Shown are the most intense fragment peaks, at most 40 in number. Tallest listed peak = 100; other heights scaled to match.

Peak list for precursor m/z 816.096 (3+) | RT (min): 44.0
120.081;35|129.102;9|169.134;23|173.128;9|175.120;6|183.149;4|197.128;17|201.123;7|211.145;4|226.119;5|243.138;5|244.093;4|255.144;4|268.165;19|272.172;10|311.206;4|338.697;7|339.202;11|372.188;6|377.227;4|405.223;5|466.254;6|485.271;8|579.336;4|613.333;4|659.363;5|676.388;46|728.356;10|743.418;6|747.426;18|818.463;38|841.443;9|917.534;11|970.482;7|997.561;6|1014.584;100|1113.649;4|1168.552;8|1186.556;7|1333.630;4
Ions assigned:
120.081  imm F
169.134  int VP-CO
175.120  y_1
183.149  int PL-CO
197.128  int VP
211.145  int PL
226.119  b_2-NH3
243.138  b_4²⁺
244.093  int QD
255.144  y_2-NH3
268.165  int PVA
272.172  y_2
338.697  y_6²⁺
339.202  int PVAA
372.188  b_3
405.223  int PLGH
466.254  y_4
485.271  b_4
579.336  y_5
613.333  b_5
659.363  y_6-NH3
676.388  y_6
728.356  b_6
747.426  y_7
818.463  y_8
841.443  b_7
917.534  y_9
970.482  b_8
997.561  y_10-NH3
1014.584  y_10
1113.649  y_11
1168.552  b_10-H2O
1186.556  b_10
1333.630  b_11
Match: NKEIQDLEESFVPVAAPLGHPR (confidence 99%)
Mods: none; Molecular formula: C109H172N30O34; Calculated monoisotopic mass: 2445.2652 Da; Matched intensity: 92%; Order not shown by the fragments: N1-E3, E9-S10, G19-H20

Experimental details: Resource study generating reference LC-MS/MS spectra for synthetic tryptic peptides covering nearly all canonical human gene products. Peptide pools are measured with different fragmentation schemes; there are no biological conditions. The sample: run type: standard. Frag. method: HCD. The sample consists of synthetic peptides.